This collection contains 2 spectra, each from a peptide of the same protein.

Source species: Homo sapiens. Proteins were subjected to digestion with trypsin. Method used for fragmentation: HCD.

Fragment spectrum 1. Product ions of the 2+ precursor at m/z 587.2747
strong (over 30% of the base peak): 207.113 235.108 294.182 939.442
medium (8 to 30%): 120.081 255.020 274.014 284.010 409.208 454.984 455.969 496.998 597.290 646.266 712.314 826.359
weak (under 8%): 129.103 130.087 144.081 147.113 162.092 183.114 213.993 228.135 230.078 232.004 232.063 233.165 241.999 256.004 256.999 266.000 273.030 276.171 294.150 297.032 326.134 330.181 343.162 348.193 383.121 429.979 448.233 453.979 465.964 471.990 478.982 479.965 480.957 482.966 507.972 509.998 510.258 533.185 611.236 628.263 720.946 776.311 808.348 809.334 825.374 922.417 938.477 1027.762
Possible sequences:
1. SFLNDSTN[Deamidated]FK	99%
Peak labels: y(1) 147.113, y(2) 294.182, y(3) 409.208, y(4) 510.258, y(5) 597.290, y(6) 712.314, y(7) 826.359, y(8) 939.442, b(2) 235.108, b(3) 348.193, y(1)-H2O 129.103, y(1)-NH3 130.087, y(2)-H2O 276.171, y(7)-H2O 808.348, y(7)-NH3 809.334, y(8)-NH3 922.417, b(3)-H2O 330.181, a(2) 207.113, int. LN 228.135, int. ND 230.078, int. LND 343.162, immonium F 120.081

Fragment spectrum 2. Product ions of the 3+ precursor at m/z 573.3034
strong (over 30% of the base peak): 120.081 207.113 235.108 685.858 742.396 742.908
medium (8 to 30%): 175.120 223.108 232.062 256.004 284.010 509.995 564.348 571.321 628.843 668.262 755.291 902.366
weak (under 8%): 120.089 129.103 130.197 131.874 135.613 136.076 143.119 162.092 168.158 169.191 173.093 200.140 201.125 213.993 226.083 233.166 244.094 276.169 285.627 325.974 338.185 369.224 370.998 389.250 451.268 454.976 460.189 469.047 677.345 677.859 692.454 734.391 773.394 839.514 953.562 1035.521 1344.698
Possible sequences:
1. SFLNDSTNFKLIYR	99%
Peak labels: y(1) 175.120, y(2) 338.185, y(3) 451.268, y(4) 564.348, y(5) 692.454, y(6) 839.514, y(7) 953.562, y(9)²⁺ 571.321, y(10)²⁺ 628.843, y(11)²⁺ 685.858, y(12)²⁺ 742.396, b(2) 235.108, y(11)-NH3²⁺ 677.345, a(2) 207.113, immonium F 120.081, immonium Y 136.076

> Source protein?
DCN1-like protein 4 (DCUN1D4, Q92564).

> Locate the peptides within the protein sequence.
SFLNDSTNFK (185-194), SFLNDSTNFKLIYR (185-198).

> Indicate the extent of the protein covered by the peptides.
A total of 14 of 292 residues (5%).